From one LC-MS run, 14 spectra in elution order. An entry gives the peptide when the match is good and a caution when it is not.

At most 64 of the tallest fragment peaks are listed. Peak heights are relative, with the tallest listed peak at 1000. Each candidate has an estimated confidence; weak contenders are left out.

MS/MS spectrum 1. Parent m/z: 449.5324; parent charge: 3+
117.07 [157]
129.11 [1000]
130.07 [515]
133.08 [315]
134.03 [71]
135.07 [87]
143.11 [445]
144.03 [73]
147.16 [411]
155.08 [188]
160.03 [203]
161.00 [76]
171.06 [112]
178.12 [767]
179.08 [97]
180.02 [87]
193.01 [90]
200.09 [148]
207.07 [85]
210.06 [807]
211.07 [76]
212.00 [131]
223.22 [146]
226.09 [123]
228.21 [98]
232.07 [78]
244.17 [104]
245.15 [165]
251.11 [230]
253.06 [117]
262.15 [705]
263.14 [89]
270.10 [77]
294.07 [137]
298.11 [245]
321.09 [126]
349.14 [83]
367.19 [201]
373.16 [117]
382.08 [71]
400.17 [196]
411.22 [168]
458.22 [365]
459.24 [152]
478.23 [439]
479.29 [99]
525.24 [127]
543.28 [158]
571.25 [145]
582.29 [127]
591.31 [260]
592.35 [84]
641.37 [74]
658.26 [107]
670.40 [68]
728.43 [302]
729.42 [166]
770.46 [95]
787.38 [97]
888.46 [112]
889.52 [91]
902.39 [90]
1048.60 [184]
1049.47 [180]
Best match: AGAVC[+57.0215]C[+57.0215]HLSEDK 0.99
Modifications: carbamidomethylation on C5 and carbamidomethylation on C6
Order taken from the database: A1-G2, S9-E10
Identified fragments:
- 129.11: b2
- 147.16: y1
- 200.09: b3
- 244.17: y2-H2O
- 245.15: y2-NH3
- 262.15: y2
- 478.23: y4
- 479.29: y4 isotope
- 543.28: b10++
- 591.31: y5
- 592.35: y5 isotope
- 728.43: y6
- 729.42: y6 isotope
- 888.46: y7
- 1048.60: y8

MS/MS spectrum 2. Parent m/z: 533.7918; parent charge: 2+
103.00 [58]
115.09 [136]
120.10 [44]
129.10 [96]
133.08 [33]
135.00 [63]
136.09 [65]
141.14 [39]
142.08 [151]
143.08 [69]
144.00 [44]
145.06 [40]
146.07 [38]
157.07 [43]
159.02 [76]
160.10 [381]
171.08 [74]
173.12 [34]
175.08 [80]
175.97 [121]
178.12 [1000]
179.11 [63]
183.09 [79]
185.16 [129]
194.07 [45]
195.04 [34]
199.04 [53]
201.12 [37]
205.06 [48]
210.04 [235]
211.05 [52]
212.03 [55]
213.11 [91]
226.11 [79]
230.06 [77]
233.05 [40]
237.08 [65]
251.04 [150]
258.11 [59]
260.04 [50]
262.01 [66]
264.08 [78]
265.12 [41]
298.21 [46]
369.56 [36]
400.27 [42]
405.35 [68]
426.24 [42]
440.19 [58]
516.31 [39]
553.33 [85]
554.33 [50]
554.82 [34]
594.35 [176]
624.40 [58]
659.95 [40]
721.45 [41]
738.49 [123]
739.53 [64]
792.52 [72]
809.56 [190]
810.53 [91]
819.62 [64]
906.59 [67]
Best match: GAEALKGAH[+57.0215]R 0.30; else GAEALK[+57.0215]GAHR 0.05
These differ only in where the modification sits.
Identified fragments, taking the likeliest candidate:
- 129.10: b2
- 175.08: y1
- 230.06: a3
- 258.11: b3
- 440.19: y3
- 553.33: b6-NH3
- 721.45: y6-NH3
- 738.49: y6
- 739.53: y6 isotope
- 792.52: y7-NH3
- 809.56: y7
- 810.53: y7 isotope

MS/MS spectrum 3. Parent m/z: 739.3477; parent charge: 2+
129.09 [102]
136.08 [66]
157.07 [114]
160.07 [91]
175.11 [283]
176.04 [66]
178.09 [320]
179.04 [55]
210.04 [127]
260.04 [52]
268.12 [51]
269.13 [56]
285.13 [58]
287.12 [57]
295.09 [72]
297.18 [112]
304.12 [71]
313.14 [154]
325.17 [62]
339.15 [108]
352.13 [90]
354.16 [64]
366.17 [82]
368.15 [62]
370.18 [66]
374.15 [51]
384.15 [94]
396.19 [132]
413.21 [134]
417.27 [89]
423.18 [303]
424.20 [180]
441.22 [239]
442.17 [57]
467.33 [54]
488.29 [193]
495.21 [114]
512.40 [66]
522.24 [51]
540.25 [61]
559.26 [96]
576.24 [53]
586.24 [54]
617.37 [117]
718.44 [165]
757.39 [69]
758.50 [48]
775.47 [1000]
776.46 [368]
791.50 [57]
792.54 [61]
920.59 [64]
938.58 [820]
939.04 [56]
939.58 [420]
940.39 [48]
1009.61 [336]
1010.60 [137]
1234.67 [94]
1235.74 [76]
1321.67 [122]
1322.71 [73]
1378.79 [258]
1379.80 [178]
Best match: VGSN[-17.0265]AGAYGTEALER 0.70
Identified fragments:
- 129.09: a2
- 136.08: immonium Y
- 157.07: b2
- 175.11: y1
- 287.12: y2-NH3
- 304.12: y2
- 313.14: a4
- 384.15: a5
- 417.27: y3
- 441.22: a6
- 488.29: y4
- 512.40: a7
- 522.24: b7-H2O
- 540.25: b7
- 617.37: y5
- 718.44: y6
- 757.39: y7-H2O
- 775.47: y7
- 776.46: y7 isotope
- 920.59: y8-H2O
- 938.58: y8
- 1009.61: y9
- 1010.60: y9 isotope
- 1234.67: y12
- 1235.74: y12 isotope
- 1321.67: y13
- 1322.71: y13 isotope
- 1378.79: y14
- 1379.80: y14 isotope

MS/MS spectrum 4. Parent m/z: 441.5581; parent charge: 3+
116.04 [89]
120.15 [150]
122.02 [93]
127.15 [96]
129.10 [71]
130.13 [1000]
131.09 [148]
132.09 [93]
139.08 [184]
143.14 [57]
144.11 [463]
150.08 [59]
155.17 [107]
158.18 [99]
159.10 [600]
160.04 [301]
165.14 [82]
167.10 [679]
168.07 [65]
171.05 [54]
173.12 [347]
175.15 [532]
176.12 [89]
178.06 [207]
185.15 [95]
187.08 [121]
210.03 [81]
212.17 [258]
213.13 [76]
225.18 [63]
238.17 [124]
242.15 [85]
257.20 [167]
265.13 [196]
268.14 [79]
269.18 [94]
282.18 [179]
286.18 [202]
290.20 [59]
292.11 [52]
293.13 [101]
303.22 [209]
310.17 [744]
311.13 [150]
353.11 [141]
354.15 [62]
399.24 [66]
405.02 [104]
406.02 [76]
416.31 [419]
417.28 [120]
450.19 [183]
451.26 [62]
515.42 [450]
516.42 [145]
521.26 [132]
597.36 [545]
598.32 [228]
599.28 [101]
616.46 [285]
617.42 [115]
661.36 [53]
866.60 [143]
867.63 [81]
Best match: H[+57.0215]DPGGWTVIQR 0.55; else [+57.0215]-HDPGGWTVIQR 0.10; else HD[+57.0215]PGGWTVIQR 0.10
These differ only in where the modification sits.
Identified fragments, taking the likeliest candidate:
- 158.18: y1-NH3
- 159.10: immonium W
- 167.10: a1
- 175.15: y1
- 282.18: a2
- 286.18: y2-NH3
- 292.11: b2-H2O
- 303.22: y2
- 310.17: b2
- 399.24: y3-NH3
- 405.02: b7++
- 416.31: y3
- 417.28: y3 isotope
- 515.42: y4
- 516.42: y4 isotope
- 521.26: b5
- 616.46: y5
- 617.42: y5 isotope

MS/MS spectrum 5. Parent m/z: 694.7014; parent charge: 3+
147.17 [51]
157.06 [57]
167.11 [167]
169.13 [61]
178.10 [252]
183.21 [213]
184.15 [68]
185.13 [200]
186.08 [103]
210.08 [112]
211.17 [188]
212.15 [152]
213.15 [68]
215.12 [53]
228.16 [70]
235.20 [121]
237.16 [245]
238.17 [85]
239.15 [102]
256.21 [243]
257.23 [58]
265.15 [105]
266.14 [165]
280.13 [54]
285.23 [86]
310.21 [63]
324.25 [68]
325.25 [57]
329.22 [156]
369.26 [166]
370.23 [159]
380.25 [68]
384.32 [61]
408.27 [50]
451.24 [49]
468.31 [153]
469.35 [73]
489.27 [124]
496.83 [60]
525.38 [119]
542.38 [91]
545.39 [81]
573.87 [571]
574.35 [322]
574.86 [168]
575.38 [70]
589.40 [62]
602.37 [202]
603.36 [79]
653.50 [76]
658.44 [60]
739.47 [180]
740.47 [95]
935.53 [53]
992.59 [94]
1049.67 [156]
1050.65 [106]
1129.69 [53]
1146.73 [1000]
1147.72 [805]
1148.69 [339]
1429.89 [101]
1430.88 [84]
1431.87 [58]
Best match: [+57.0215]-TPIVGQPSVPGGPVHLC[+57.0215]PGR 0.70
Identified fragments:
- 185.13: b3++
- 215.12: y2-NH3
- 228.16: a2
- 239.15: b2-NH3
- 256.21: b2
- 329.22: y3
- 369.26: b3
- 468.31: b4
- 489.27: y4
- 496.83: y9++
- 525.38: b5 or y10++
- 573.87: y11++
- 602.37: y5
- 603.36: y5 isotope
- 653.50: b6
- 739.47: y6
- 740.47: y6 isotope
- 935.53: y8
- 992.59: y9
- 1049.67: y10
- 1050.65: y10 isotope
- 1146.73: y11
- 1429.89: y14
- 1430.88: y14 isotope

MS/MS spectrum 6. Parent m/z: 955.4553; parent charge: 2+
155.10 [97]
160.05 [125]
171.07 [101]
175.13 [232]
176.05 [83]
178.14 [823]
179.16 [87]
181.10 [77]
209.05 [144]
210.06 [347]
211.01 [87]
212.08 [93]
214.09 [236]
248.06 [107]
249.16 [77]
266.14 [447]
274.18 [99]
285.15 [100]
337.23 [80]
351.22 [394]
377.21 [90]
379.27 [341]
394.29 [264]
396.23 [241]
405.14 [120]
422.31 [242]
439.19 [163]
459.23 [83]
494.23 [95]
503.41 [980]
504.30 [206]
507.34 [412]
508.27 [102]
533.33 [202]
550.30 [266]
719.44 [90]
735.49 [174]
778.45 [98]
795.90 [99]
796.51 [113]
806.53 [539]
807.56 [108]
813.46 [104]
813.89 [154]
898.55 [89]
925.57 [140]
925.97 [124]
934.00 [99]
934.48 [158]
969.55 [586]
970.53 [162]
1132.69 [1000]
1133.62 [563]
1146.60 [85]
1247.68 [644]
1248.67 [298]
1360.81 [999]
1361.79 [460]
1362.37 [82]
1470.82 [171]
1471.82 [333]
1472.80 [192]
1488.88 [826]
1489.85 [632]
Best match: [+43.0058]-LGAHQLDYYSTDTQVR 0.75
Identified fragments:
- 175.13: y1
- 214.09: b2
- 274.18: y2
- 285.15: b3
- 394.29: a4
- 422.31: b4
- 503.41: y4
- 504.30: y4 isotope
- 533.33: b5-NH3
- 550.30: b5
- 719.44: y6
- 778.45: b7
- 806.53: y7
- 807.56: y7 isotope
- 813.46: y13++
- 969.55: y8
- 970.53: y8 isotope
- 1132.69: y9
- 1133.62: y9 isotope
- 1247.68: y10
- 1248.67: y10 isotope
- 1360.81: y11
- 1361.79: y11 isotope
- 1470.82: y12-H2O
- 1488.88: y12
- 1489.85: y12 isotope

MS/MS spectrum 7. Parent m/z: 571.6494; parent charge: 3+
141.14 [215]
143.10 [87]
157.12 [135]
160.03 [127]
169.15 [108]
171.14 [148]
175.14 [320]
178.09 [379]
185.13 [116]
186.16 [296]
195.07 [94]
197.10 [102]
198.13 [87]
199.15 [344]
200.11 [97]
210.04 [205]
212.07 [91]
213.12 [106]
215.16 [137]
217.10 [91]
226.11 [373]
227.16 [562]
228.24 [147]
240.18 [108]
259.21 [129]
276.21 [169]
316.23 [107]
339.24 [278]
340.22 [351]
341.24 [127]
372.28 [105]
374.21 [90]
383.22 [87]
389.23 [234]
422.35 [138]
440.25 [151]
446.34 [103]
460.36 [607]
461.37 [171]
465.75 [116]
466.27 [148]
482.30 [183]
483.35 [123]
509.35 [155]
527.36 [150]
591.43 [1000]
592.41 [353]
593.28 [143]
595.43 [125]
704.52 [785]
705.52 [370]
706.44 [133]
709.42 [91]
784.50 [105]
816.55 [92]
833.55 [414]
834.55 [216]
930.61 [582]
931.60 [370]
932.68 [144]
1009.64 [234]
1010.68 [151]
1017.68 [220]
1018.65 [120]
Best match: [+57.0215]-KAPQLTSPELMALTR 0.70
Identified fragments:
- 175.14: y1
- 178.09: b3++
- 186.16: b1
- 240.18: b2-NH3
- 259.21: y2-NH3
- 276.21: y2
- 372.28: y3-NH3
- 389.23: y3
- 460.36: y4
- 461.37: y4 isotope
- 465.75: y8++
- 482.30: b4
- 509.35: y9++
- 591.43: y5
- 592.41: y5 isotope
- 595.43: b5
- 704.52: y6
- 705.52: y6 isotope
- 816.55: y7-NH3
- 833.55: y7
- 834.55: y7 isotope
- 930.61: y8
- 931.60: y8 isotope
- 1009.64: b9
- 1010.68: b9 isotope
- 1017.68: y9
- 1018.65: y9 isotope

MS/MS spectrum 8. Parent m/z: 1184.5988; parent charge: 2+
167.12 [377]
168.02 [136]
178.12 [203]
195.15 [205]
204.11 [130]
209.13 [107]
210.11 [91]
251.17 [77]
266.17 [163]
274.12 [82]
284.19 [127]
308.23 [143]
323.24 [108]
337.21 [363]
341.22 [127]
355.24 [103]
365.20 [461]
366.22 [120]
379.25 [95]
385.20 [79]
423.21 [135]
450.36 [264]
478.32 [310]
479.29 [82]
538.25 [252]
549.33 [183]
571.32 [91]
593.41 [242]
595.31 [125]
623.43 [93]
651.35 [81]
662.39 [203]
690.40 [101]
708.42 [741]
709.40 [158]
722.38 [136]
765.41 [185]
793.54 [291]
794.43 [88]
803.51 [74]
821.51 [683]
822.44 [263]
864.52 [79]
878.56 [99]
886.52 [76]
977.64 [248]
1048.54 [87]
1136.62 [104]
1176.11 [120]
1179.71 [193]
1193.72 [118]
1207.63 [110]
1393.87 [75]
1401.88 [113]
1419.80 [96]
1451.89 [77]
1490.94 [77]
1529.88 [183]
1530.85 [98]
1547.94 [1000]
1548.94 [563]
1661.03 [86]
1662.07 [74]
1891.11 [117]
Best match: AVGHLDDLPGTLSDLSDLH[+57.0215]AHK 0.70
Identified fragments:
- 266.17: y2-H2O
- 284.19: y2
- 337.21: y3-H2O or a4
- 355.24: y3
- 365.20: b4
- 366.22: b4 isotope
- 450.36: a5
- 478.32: b5
- 479.29: b5 isotope
- 549.33: y4
- 593.41: b6
- 662.39: y5
- 690.40: b7-H2O
- 708.42: b7
- 709.40: b7 isotope
- 793.54: a8
- 803.51: b8-H2O
- 821.51: b8
- 822.44: b8 isotope
- 864.52: y7
- 977.64: y8
- 1179.71: y10
- 1393.87: y12
- 1529.88: y14-H2O
- 1547.94: y14
- 1548.94: y14 isotope
- 1661.03: y15
- 1662.07: y15 isotope
- 1891.11: y17

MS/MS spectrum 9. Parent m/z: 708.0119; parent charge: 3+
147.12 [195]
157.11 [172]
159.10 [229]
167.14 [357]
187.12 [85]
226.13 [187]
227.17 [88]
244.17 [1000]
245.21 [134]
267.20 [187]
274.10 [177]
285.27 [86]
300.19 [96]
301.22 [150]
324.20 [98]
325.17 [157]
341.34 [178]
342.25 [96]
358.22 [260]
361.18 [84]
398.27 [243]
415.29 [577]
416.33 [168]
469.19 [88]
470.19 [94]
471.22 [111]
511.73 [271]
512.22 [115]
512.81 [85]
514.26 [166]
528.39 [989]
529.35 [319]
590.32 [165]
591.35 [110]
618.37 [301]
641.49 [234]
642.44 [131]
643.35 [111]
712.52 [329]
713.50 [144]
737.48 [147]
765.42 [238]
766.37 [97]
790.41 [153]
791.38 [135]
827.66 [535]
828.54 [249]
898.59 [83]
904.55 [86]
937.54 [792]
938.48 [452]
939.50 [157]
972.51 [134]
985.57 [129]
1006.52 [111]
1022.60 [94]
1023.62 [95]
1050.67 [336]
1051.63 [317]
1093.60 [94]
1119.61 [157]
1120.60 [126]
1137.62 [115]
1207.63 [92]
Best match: FFEH[+57.0215]FGDLSSADAILGNPK 0.35; else [+57.0215]-FFEHFGDLSSADAILGNPK 0.25; else FFE[+57.0215]HFGDLSSADAILGNPK 0.10
These differ only in where the modification sits.
Identified fragments, taking the likeliest candidate:
- 147.12: y1
- 244.17: y2
- 267.20: a2
- 358.22: y3
- 398.27: y4-NH3
- 415.29: y4
- 416.33: y4 isotope
- 469.19: b7++
- 528.39: y5
- 529.35: y5 isotope
- 590.32: a4
- 618.37: b4
- 641.49: y6
- 642.44: y6 isotope
- 712.52: y7
- 713.50: y7 isotope
- 765.42: b5
- 766.37: b5 isotope
- 827.66: y8
- 828.54: y8 isotope
- 898.59: y9
- 937.54: b7
- 938.48: b7 isotope
- 985.57: y10
- 1022.60: a8
- 1050.67: b8
- 1119.61: b9-H2O
- 1120.60: b9-H2O isotope
- 1137.62: b9

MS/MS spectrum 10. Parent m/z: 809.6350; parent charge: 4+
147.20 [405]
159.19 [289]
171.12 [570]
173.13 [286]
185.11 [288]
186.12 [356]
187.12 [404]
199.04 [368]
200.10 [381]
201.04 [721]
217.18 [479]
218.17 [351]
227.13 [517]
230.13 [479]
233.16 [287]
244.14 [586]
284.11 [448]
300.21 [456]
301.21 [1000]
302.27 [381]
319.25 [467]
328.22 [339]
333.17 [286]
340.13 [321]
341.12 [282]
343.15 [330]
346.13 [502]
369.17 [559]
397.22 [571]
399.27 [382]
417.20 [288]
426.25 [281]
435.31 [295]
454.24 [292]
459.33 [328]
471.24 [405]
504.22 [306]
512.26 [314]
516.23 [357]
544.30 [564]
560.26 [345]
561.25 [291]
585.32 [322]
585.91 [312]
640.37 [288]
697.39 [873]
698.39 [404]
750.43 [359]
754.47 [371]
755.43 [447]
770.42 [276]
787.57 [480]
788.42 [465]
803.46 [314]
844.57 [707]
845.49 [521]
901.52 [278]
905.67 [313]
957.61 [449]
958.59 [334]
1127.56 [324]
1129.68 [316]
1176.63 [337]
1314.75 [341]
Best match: [+57.0215]-KDPEGLFLQDNIVAEFSVDENGHM[+15.9949]SATAK 0.20; else KDPE[+57.0215]GLFLQDNIVAEFSVDENGHM[+15.9949]SATAK 0.10
These differ only in where the modification sits.
Identified fragments, taking the likeliest candidate:
- 147.20: y1
- 186.12: b1
- 218.17: y2
- 301.21: b2
- 319.25: y3
- 504.22: y14+++
- 697.39: b6
- 698.39: b6 isotope
- 755.43: y14++
- 844.57: b7
- 957.61: b8
- 958.59: b8 isotope
- 1176.63: y11
- 1314.75: b11

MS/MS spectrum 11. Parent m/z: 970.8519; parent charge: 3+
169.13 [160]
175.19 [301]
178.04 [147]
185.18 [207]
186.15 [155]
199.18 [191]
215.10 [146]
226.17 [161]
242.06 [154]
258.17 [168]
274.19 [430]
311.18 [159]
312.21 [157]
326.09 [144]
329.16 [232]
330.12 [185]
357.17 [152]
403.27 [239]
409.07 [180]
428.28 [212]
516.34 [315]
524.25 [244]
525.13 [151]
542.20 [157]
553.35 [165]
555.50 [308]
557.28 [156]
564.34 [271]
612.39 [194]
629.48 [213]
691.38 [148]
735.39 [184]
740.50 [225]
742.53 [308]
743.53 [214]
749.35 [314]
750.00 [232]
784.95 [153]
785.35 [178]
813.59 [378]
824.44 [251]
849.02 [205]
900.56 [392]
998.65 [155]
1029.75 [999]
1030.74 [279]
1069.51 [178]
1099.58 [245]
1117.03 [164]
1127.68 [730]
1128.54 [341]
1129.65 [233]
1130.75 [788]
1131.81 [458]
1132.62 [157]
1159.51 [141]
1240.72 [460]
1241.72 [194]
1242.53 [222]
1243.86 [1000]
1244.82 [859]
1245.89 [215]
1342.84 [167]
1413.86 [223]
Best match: VN[+0.9840]GRPLADSSELQEAVLTESALLLEVR 0.95
Modifications: deamidation on N2
Order taken from the database: V1-N2, G3-R4, P5-D8, Q13-E14
Identified fragments:
- 175.19: y1
- 215.10: b2
- 274.19: y2
- 403.27: y3
- 428.28: b4
- 516.34: y4
- 564.34: b11++
- 612.39: y5-NH3
- 629.48: y5
- 691.38: b7-H2O
- 740.50: b14-H2O++
- 742.53: y6
- 749.35: b14++
- 785.35: b15++
- 813.59: y7
- 824.44: b8
- 900.56: y8
- 998.65: b10
- 1029.75: y9
- 1030.74: y9 isotope
- 1099.58: a11
- 1127.68: b11
- 1128.54: b11 isotope
- 1130.75: y10
- 1131.81: y10 isotope
- 1240.72: b12
- 1241.72: b12 isotope
- 1242.53: y23++
- 1243.86: y11
- 1244.82: y11 isotope
- 1342.84: y12
- 1413.86: y13

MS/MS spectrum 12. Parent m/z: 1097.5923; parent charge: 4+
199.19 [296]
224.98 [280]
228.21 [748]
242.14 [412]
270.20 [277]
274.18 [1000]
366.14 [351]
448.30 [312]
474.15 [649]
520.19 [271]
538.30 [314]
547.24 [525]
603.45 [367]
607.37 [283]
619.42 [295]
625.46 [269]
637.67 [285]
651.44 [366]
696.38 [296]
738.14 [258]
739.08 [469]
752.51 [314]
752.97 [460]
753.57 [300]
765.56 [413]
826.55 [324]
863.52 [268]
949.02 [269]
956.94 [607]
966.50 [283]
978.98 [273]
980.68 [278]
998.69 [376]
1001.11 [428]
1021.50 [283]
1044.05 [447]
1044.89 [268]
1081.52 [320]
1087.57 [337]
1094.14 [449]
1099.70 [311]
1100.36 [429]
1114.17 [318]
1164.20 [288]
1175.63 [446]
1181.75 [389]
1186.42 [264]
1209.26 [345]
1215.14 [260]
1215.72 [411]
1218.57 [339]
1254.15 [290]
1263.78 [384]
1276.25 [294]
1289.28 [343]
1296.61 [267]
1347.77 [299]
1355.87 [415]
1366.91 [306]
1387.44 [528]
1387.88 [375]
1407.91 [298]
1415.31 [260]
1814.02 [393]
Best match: LLSHSLLVTLAC[+57.0215]H[+57.0215]LPNDFTPAVHASLDKFLANVSTVLTSK 0.15; else LLSHSLLVTLAC[+57.0215]HLPND[+57.0215]FTPAVHASLDKFLANVSTVLTSK 0.15; else LLSHSLLVTLAC[+57.0215]HLPNDFTPAVH[+57.0215]ASLDKFLANVSTVLTSK 0.05
These differ only in where the modification sits.
Identified fragments, taking the likeliest candidate:
- 199.19: a2
- 224.98: y4++
- 274.18: y5++
- 448.30: y4
- 520.19: b5-H2O
- 538.30: b5
- 547.24: y5
- 651.44: b6
- 863.52: b8
- 966.50: y18++
- 1099.70: y21++
- 1175.63: y32+++
- 1215.14: y23-NH3++ or y23-H2O++
- 1218.57: b33+++
- 1387.88: y38+++
- 1407.91: y13

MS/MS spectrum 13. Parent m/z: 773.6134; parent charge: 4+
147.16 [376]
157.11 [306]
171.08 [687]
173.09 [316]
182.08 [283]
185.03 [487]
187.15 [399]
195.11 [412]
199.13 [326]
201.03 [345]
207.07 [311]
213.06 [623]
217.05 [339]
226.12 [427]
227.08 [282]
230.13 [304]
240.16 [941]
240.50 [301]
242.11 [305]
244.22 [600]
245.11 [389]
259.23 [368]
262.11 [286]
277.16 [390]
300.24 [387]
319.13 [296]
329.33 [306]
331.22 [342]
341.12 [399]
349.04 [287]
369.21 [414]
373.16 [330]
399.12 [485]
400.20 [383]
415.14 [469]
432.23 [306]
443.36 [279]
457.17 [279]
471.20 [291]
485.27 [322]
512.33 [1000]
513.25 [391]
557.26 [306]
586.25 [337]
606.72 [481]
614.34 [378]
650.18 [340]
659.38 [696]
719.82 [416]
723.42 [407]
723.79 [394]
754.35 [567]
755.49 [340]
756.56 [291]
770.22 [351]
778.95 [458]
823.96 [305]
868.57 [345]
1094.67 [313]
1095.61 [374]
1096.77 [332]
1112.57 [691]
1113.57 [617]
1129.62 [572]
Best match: DPEGLFLQDNIVAEFSVDENGH[+57.0215]MSATAK 0.10; else DPEGLFLQDNIVAE[+57.0215]FSVDENGHMSATAK 0.05; else DPEGLFLQDNIVAEFSVDE[+57.0215]NGHMSATAK 0.05; else DPEGLFLQD[+57.0215]NIVAEFSVDENGHMSATAK 0.05
These differ only in where the modification sits.
Identified fragments, taking the likeliest candidate:
- 147.16: y1
- 213.06: b2
- 319.13: y3
- 399.12: b4
- 512.33: b5
- 513.25: b5 isotope
- 659.38: b6
- 1129.62: b10

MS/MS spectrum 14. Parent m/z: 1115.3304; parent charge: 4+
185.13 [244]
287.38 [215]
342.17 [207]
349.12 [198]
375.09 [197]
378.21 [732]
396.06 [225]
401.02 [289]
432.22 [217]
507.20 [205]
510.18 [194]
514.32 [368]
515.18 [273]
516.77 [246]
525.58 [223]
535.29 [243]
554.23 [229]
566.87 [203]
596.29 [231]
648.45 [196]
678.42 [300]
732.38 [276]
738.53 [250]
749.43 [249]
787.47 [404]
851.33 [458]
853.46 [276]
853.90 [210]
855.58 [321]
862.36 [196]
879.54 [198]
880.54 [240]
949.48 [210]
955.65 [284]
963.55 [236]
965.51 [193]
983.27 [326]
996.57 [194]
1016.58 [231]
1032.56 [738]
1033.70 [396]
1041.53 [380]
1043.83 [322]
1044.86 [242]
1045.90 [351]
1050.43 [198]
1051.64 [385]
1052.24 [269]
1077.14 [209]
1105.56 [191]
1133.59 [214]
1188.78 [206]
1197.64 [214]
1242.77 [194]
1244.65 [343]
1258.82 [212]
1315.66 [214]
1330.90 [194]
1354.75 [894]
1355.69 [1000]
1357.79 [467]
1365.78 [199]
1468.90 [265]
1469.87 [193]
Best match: MTYIEEISTQILVLPYVGQELNMVILLPSESTDVYTVEK 0.60
Identified fragments:
- 375.09: y3
- 378.21: b3-H2O
- 396.06: b3
- 738.53: y6
- 749.43: b6-H2O
- 853.46: y7
- 880.54: b7
- 949.48: b8-H2O
- 1041.53: y9
- 1354.75: y12

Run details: The peptides come from proteins digested with trypsin. Method used for fragmentation: HCD. Fragment masses are of low resolution, good to about 0.5 m/z.